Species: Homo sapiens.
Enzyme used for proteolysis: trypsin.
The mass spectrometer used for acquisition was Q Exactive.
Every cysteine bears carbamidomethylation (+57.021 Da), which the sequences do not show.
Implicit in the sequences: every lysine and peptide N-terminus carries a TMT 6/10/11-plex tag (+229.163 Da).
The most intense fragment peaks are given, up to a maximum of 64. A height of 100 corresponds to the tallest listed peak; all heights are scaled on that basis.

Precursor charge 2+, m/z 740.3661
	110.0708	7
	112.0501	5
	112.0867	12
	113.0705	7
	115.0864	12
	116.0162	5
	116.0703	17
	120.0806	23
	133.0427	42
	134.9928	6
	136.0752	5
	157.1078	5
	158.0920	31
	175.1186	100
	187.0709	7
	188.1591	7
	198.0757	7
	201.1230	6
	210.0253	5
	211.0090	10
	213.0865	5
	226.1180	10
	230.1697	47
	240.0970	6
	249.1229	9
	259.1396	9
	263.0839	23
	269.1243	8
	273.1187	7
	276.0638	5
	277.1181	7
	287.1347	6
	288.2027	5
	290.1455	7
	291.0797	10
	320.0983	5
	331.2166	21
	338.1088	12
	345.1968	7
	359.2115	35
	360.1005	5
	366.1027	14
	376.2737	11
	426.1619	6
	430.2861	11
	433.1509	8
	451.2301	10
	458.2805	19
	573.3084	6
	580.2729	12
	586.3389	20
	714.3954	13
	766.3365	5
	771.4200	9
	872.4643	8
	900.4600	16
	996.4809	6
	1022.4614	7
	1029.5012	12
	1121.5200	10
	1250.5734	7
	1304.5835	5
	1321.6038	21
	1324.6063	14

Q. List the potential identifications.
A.
  EVQQGEEFER (very strong, 99%)

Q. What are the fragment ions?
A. Imm-R-NH3 at 112.0867 | Imm-F at 120.0806 | y1-H2O at 157.1078 | y1-NH3 at 158.0920 | y1 at 175.1186 | internal-GE at 187.0709 | intact tag at 230.1697 | internal-EF-CO at 249.1229 | internal-EF at 277.1181 | y2-NH3 at 287.1347 | a1 at 331.2166 | b1 at 359.2115 | a2 at 430.2861 | y3 at 451.2301 | b2 at 458.2805 | y4 at 580.2729 | b3 at 586.3389 | b4 at 714.3954 | y6 at 766.3365 | b5 at 771.4200 | a6 at 872.4643 | b6 at 900.4600 | y8 at 1022.4614 | b7 at 1029.5012 | y9 at 1121.5200

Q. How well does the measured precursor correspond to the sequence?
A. The calculated m/z is 740.3675, so the error is -1.9 ppm.

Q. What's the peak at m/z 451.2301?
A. The peak at m/z 451.2301 is assigned to y3, which represents the last 3 residues (FER), charge 1+.

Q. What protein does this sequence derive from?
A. Adenylate kinase isoenzyme 1 (AK1, P00568), residues 98 to 107.